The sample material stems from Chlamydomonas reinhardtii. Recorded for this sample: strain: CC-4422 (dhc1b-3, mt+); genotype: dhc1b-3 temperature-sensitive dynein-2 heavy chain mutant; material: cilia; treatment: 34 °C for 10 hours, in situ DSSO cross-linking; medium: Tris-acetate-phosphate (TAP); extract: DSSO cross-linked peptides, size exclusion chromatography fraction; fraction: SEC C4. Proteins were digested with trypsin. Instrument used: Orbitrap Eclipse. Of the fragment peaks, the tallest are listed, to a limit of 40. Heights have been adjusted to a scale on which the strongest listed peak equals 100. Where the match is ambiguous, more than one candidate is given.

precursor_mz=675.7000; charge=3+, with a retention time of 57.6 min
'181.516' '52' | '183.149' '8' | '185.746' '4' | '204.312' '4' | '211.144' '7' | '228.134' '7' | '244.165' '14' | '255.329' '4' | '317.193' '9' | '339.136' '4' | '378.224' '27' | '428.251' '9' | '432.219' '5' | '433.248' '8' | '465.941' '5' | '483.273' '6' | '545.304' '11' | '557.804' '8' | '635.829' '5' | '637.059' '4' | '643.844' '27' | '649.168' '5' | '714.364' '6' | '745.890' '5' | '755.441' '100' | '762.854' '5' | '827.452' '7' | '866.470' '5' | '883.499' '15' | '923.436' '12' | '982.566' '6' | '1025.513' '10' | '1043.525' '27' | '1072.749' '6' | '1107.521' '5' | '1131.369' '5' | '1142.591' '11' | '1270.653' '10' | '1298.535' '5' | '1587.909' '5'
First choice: VKVEEELSEVQPLIDAAR
Certainty: 0.90
Modified residues: none; Elemental formula: C88H149N23O31; Theoretical neutral mass: 2024.0790 Da; Cleavages seen: 8 of 17; Residues whose order the peaks leave open: V1-E6, S8-E9, P12-L13, A16-R18
Assignments: y3 at 317.19, y4 at 432.22, y5 at 545.30, y7 at 755.44, y7++ at 378.22, y8 at 883.50, y9 at 982.57, b6 at 714.36, b7 at 827.45, b9 at 1043.53, b10 at 1142.59, b11 at 1270.65, b11++ at 635.83, y8-NH3 at 866.47, y8-H2O++ at 433.25, y9-NH3++ at 483.27, b2-NH3 at 211.14, b9-H2O at 1025.51, int VQ at 228.13